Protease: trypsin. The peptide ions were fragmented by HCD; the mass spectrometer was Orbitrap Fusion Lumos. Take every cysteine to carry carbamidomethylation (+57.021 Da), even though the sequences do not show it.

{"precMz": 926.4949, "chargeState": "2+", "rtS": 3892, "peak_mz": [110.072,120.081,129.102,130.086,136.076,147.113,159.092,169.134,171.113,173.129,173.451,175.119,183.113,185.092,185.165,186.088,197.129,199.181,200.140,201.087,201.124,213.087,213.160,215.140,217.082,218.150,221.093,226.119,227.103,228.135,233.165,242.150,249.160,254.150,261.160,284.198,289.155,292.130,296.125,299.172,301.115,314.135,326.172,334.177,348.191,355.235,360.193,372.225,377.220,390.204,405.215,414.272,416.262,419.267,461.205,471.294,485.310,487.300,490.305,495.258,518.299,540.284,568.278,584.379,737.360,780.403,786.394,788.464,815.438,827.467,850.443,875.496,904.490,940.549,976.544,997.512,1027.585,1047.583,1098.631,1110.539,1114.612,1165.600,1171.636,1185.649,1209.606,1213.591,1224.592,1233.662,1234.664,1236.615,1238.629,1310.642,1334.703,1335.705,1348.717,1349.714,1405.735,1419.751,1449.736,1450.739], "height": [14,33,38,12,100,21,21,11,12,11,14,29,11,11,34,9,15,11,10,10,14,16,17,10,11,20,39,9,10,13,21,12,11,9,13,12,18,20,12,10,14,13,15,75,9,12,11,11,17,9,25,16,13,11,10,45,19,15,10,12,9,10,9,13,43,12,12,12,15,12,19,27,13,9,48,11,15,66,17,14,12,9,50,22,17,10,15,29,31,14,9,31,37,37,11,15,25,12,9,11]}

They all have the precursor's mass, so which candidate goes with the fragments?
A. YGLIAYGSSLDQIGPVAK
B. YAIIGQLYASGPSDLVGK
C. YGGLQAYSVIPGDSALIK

A

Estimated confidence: 0.99
Ion assignments: 147.113: y1, 218.150: y2, 414.272: y4, 471.294: y5, 584.379: y6, 827.467: y8, 940.549: y9, 1027.585: y10, 1114.612: y11, 1171.636: y12, 1334.703: y13, 1405.735: y14, 221.093: b2, 334.177: b3, 518.299: b5, 129.102: y1-18, 130.086: y1-17, 200.140: y2-18, 201.124: y2-17, 490.305: a5, 254.150: GPV internal, 284.198: GLI internal, 292.130: AYG internal, 299.172: QIG internal, 348.191: IAY internal, 355.235: GLIA internal, 405.215: IAYG internal, 136.076: imm Y, 1335.705: y13+i
Probably co-isolated: SSMQEAAQNDELYPSEFLGGQNAYK [z=3] - 495.258: y4, 737.360: y7, 850.443: y8, 997.512: y9, 1213.591: y11, 1310.642: y12